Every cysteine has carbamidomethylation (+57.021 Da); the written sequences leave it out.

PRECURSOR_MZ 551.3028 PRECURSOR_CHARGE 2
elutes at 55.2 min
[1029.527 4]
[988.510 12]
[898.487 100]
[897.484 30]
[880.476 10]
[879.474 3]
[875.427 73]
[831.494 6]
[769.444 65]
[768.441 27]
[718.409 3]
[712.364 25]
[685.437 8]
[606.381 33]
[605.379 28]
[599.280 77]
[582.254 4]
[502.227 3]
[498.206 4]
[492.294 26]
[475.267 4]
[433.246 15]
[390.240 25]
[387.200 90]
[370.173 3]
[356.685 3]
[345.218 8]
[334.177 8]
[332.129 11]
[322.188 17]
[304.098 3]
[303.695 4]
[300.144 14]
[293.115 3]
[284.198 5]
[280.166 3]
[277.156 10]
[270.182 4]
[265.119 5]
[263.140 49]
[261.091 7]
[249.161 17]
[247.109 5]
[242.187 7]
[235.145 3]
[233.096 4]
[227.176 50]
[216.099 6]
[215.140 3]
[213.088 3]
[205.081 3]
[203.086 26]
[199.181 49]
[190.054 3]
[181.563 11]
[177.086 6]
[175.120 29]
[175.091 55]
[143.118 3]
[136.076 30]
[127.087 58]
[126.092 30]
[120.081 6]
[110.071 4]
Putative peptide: ILYLPDPDR
Match probability: 99%
Could also be: none in contention
Share of listed intensity explained: 39% | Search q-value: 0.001 | Source protein: Prolyl 3,4-dihydroxylase TPA1 (TPA1, P40032) | Position in protein: 171-179 | Protein's organism: Saccharomyces cerevisiae | Cleavage: one end was not made by the enzyme | Residues whose order the peaks leave open: P7-D8
Interpreted peaks:
175.12 → y1
387.20 → y3
502.23 → y4
599.28 → y5
300.14 → y5++
712.36 → y6
356.69 → y6++
875.43 → y7
988.51 → y8
227.18 → b2
390.24 → b3
370.17 → y3-NH3
582.25 → y5-NH3
199.18 → a2
136.08 → immonium Y

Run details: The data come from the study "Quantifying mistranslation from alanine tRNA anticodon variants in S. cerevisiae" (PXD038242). Sample from Saccharomyces cerevisiae. Recorded for this sample: material: cells; medium: medium lacking leucine and uracil. Enzymatic digestion was performed using trypsin. MS/MS on Orbitrap Eclipse, fragmentation by HCD.